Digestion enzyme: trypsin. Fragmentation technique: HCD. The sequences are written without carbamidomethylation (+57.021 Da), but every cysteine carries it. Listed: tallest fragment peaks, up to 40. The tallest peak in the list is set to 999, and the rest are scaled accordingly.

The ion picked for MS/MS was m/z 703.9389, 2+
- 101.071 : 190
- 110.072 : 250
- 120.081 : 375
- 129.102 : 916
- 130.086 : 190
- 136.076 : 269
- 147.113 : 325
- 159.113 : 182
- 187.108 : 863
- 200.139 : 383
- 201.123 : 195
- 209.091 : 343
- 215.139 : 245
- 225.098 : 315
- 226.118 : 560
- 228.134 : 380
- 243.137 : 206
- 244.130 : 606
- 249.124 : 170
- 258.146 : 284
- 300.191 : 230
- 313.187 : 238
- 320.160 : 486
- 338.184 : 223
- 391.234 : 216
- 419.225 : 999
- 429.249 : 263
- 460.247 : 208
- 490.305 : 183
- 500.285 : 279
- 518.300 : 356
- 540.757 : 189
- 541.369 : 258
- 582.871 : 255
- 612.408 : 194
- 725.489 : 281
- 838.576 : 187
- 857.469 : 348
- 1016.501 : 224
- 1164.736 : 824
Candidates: {"NKPTQIIAPLLAK": "99%"}
Calculated monoisotopic mass: 1405.8657 Da | Error: -1.7 ppm | Cleavages seen: 6 of 12 | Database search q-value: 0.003 | Specificity: one end was not made by the enzyme | Order not fixed by the main ion series: N1-K2, P3-Q5, P9-A12
Peak assignments:
- 101.071 : 190 <imm. Q>
- 110.072 : 250 <?>
- 120.081 : 375 <?>
- 129.102 : 916 <y1-H2O>
- 130.086 : 190 <y1-NH3>
- 136.076 : 269 <?>
- 147.113 : 325 <y1>
- 159.113 : 182 <?>
- 187.108 : 863 <?>
- 200.139 : 383 <y2-H2O>
- 201.123 : 195 <y2-NH3>
- 209.091 : 343 <?>
- 215.139 : 245 <?>
- 225.098 : 315 <?>
- 226.118 : 560 <b2-NH3>
- 228.134 : 380 <?>
- 243.137 : 206 <?>
- 244.130 : 606 <?>
- 249.124 : 170 <?>
- 258.146 : 284 <?>
- 300.191 : 230 <?>
- 313.187 : 238 <?>
- 320.160 : 486 <?>
- 338.184 : 223 <?>
- 391.234 : 216 <?>
- 419.225 : 999 <?>
- 429.249 : 263 <?>
- 460.247 : 208 <?>
- 490.305 : 183 <?>
- 500.285 : 279 <?>
- 518.300 : 356 <?>
- 540.757 : 189 <?>
- 541.369 : 258 <y5>
- 582.871 : 255 <y11^2+>
- 612.408 : 194 <y6>
- 725.489 : 281 <y7>
- 838.576 : 187 <y8>
- 857.469 : 348 <?>
- 1016.501 : 224 <?>
- 1164.736 : 824 <y11>